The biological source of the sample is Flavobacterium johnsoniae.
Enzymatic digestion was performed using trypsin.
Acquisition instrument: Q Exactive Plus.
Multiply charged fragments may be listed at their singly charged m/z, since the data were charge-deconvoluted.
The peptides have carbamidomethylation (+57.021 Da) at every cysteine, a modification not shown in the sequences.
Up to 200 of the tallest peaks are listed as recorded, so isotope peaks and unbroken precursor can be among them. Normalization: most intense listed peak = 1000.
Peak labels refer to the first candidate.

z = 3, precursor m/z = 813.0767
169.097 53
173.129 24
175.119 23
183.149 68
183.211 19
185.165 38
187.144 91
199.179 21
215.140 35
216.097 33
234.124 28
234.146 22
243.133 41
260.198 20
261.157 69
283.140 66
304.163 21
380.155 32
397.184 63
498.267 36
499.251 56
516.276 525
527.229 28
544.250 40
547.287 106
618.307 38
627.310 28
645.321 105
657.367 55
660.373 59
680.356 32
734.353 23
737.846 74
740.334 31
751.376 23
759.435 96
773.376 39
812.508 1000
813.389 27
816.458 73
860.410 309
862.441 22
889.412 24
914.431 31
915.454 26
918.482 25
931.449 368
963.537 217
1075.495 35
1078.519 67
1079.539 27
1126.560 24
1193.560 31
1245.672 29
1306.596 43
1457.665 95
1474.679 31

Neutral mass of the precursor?
By the relation M = (m/z − 1.00728) × 3, M is 2436.208 Da.

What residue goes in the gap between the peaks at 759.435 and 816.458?
With a residue mass of 57.021, glycine (G) matches the gap of 57.023.

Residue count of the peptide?
A total of 23 residues.

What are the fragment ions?
261.16: y2+, 516.28: y5+, 645.32: y6+, 773.38: y7+, 860.41: y8+, 931.45: y9+, 1078.52: y10+, 1306.60: y12+, 1474.68: y14+, 737.85: y14++, 889.41: y17++, 547.29: b5+, 660.37: b6+, 759.44: b7+, 816.46: b8+, 963.54: b9+, 1245.67: b12+, 680.36: b13++, 498.27: y5-H2O+, 499.25: y5-NH3+, 627.31: y6-H2O+, 914.43: y9-NH3+, 1457.67: y14-NH3+, 283.14: b3-H2O+, 216.10: b4-NH3++, 169.10: internal PA, 304.16: internal GFV, 397.18: internal PANN, 544.25: internal PANNF

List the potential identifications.
#1 DKGFVIVGFPANNFASQEPGTNK	0.99

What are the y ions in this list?
y2, y5, y6, y7, y8, y9, y10, y12, y14 and y17.